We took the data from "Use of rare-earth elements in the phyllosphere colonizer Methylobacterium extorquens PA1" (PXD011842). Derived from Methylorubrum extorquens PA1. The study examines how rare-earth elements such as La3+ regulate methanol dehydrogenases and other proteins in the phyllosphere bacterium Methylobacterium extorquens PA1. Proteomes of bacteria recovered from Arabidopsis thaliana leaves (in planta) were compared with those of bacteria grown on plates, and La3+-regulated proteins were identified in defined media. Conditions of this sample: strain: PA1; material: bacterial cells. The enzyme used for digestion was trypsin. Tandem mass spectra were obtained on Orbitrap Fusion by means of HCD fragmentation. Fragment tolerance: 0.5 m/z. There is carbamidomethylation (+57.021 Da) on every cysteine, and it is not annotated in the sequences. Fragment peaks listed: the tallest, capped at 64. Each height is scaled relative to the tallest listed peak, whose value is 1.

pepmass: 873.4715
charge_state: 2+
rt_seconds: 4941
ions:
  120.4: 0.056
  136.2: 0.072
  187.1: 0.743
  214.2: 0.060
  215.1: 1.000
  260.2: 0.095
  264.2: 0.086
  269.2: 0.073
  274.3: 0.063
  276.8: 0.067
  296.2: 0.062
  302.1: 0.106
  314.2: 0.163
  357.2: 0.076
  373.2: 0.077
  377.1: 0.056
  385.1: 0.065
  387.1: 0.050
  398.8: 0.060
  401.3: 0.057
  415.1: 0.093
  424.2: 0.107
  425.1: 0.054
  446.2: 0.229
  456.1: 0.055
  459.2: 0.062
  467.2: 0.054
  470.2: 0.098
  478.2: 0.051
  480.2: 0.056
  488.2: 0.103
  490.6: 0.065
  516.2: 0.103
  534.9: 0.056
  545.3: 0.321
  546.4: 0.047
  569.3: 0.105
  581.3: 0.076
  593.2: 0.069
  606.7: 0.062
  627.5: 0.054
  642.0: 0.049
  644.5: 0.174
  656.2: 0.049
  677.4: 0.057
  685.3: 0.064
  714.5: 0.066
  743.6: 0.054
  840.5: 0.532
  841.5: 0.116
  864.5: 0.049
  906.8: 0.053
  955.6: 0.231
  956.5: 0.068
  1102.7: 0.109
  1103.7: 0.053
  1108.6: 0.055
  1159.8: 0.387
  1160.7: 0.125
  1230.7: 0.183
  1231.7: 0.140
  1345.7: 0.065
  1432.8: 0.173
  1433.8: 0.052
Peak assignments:
260.2  y2 +LK
446.2  y4 +GE
545.3  y5 +V
644.5  y6 +V
743.6  y7 +V
840.5  y8 +P
955.6  y9 +D
1102.7  y10 +F
1159.8  y11 +G
1230.7  y12 +A
1345.7  y13 +D
1432.8  y14 +S
215.1  b2 +TL
314.2  b3 +V
401.3  b4 +S
516.2  b5 +D
627.5  y6-NH3
296.2  b3-H2O
569.3  b6-H2O
187.1  a2
488.2  a5
864.5  precursor-H2O(2+)
546.4  y5 13C
841.5  y8 13C
956.5  y9 13C
1103.7  y10 13C
1160.7  y11 13C
1231.7  y12 13C
1433.8  y14 13C
Peptide call: TLVSDAGFDPVVVGELK - 99%
Elemental formula: C79H128N18O26
Calculated mass: 1744.9247 Da
Precursor error: +2.1 ppm
Bond coverage: 13 of 16